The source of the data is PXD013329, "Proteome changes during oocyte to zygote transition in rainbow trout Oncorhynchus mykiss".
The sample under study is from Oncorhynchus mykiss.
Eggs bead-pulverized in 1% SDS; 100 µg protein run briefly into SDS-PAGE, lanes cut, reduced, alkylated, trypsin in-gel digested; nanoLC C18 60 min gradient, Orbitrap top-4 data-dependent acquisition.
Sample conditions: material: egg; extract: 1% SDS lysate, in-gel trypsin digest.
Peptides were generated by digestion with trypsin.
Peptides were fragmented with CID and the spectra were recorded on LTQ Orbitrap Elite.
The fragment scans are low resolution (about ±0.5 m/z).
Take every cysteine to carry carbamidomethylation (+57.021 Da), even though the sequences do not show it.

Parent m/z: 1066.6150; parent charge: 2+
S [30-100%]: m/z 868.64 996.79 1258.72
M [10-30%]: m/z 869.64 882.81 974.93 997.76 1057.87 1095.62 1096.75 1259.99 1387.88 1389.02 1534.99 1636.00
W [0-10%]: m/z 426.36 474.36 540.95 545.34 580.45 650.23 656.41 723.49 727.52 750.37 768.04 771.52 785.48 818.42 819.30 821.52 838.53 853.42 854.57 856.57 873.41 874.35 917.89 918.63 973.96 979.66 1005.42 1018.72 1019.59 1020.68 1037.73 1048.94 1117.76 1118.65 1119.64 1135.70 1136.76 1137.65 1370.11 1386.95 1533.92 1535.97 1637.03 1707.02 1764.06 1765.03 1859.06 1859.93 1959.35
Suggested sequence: ALLAGATFQ(deam)YVKPLLAAEVR [0.98]
PTMs: deamidation on Q9 | Calculated monoisotopic mass: 2131.2041 Da | Precursor error: +5.3 ppm | Cleavages seen: 14 of 19 | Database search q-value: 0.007 | Precursor neutral mass: 2131.215 Da
Peak labels:
868.64	y8
996.79	y9
1258.72	y11
1095.62	y10
869.64	y8+i
1387.88	y12
1096.75	y10+i
1057.87	precursor-18(2+)
1534.99	y13
997.76	y9+i
1636.00	y14
882.81	y16(2+)
974.93	y18(2+)
1389.02	y12+i
545.34	y5
1019.59	b10-18
1859.06	b18
1535.97	y13+i
1637.03	y14+i
727.52	b8-18
1118.65	b11-18
1764.06	y16
1136.76	b11
1037.73	b10
856.57	b9-18
580.45	b7-18
474.36	y4
771.52	y7
1765.03	y16+i
1859.93	b18+i
1707.02	y15
1137.65	b11+i
768.04	y13(2+)
426.36	b5